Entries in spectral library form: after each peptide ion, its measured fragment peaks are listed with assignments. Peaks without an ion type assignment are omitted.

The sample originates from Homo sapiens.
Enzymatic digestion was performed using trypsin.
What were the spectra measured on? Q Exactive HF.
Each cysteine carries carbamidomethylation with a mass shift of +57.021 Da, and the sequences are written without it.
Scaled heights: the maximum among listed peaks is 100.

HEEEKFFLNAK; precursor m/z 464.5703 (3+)
110.071	38	imm H
120.081	100	imm F
129.102	49	y(1)-H2O
147.113	15	y(1)
218.150	5	y(2)
239.114	6	a(2)
267.109	16	b(2)
332.193	6	y(3)
375.202	4	internal-FLN
396.149	7	b(3)
400.680	6	b(6)++
445.278	10	y(4)
525.197	12	b(4)
592.341	13	y(5)
653.285	4	b(5)
739.408	5	y(6)
782.343	4	b(6)-H2O
Match probability: 0.99

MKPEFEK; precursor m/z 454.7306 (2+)
120.081	2	imm F
129.102	100	y(1)-H2O
147.113	8	y(1)
260.142	3	b(2)
276.155	3	y(2)
325.162	3	y(5)++
374.171	7	internal-PEF
389.212	1	y(6)++
423.224	13	y(3)
503.213	8	internal-PEFE
552.267	4	y(4)
649.318	40	y(5)
777.417	2	y(6)
Match probability: 0.99

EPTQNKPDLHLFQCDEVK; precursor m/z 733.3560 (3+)
110.071	100	imm H
120.081	21	imm F
129.102	72	y(1)-H2O
147.113	56	y(1)
199.108	20	a(2)
209.093	16	b(2)-H2O
223.156	10	internal-LH-CO
230.114	17	internal-TQ
246.181	32	y(2)
251.151	29	internal-LH
650.286	15	y(5)
727.356	31	precursor-H2O+++
778.344	16	y(6)
892.413	29	b(8)-H2O
925.410	77	y(7)
1005.490	22	b(9)-H2O
1038.490	63	y(8)
1142.561	26	b(10)-H2O
1143.531	11	b(10)-NH3
1175.563	17	y(9)
1288.632	23	y(10)
1500.713	38	y(12)
1805.836	18	b(15)-H2O
1971.948	11	y(16)
Match probability: 0.99

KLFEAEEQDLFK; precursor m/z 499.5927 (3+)
120.081	99	imm F
129.102	100	y(1)-H2O
147.113	99	y(1)
173.092	20	internal-EA-CO
201.088	12	internal-EA
201.123	41	internal-DL-CO
224.176	14	b(2)-H2O
229.119	19	internal-DL
242.186	13	b(2)
277.120	20	internal-FE
294.180	86	y(2)
348.154	12	internal-FEA
357.179	12	internal-QDL
407.266	31	y(3)
518.296	43	b(4)
522.290	46	y(4)
561.339	16	a(5)
571.331	21	b(5)-H2O
589.331	45	b(5)
633.326	43	y(5)-NH3
650.351	39	y(5)
718.377	29	b(6)
779.396	38	y(6)
890.423	15	y(7)-H2O
Match probability: 0.99

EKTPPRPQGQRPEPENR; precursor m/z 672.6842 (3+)
175.118	30	y(1)
240.134	52	b(2)-H2O
258.146	16	b(2)
289.162	94	y(2)
359.191	22	b(3)
515.254	28	y(4)
553.287	23	b(5)
629.667	22	y(16)+++
630.004	31	y(16)+++ isotope
654.327	27	y(11)++
666.681	75	precursor-H2O+++
741.350	37	y(6)
855.443	16	b(15)-H2O++
1275.712	19	b(11)
1501.779	23	b(13)
1640.823	94	y(14)-NH3
1657.844	13	y(14)
1727.890	100	b(15)
1741.873	40	y(15)-NH3
Match probability: 0.99